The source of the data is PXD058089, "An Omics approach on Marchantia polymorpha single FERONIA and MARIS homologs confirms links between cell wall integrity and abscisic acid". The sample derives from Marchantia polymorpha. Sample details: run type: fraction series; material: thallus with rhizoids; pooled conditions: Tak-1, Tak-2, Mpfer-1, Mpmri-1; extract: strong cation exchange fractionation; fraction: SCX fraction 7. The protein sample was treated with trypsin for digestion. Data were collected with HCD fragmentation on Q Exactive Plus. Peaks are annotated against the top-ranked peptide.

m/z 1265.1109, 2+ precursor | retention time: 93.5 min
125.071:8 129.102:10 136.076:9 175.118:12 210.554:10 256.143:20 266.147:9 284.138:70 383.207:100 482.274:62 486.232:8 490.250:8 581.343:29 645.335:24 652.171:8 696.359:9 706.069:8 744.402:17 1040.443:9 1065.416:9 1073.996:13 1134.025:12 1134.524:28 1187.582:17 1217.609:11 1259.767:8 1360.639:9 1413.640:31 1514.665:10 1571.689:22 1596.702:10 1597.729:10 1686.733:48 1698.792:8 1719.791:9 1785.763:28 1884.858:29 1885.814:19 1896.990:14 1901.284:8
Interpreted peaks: 490.25 (y4) | 1040.44 (y8) | 1413.64 (y11 +PLY) | 1514.67 (y12 +T) | 1571.69 (y13 +G) | 1686.73 (y14 +N[Deamidated]) | 1785.76 (y15 +V) | 1884.86 (y16 +V) | 1134.03 (y19^2 +PWV) | 645.34 (b5) | 744.40 (b6 +V) | 129.10 (y1-H2O) | 383.21 (int(VPW)) | 482.27 (int(VPWV)) | 581.34 (int(PWVVV)) | 136.08 (Imm-Y) | 1134.52 (y19^2 isotope)
Interpretation: YVPWVVVN[Deamidated]GTPLYEEYEDVEK
Assignment confidence: 90%
Theoretical neutral mass: 2528.1999 Da
Bond coverage: 9 of 20
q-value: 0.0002
Protein match: Gamma-interferon-inducible lysosomal thiol reductase (AXG93_4139s1100, A0A176VQE1)
Protein positions: 176-196
Taxon: Marchantia polymorpha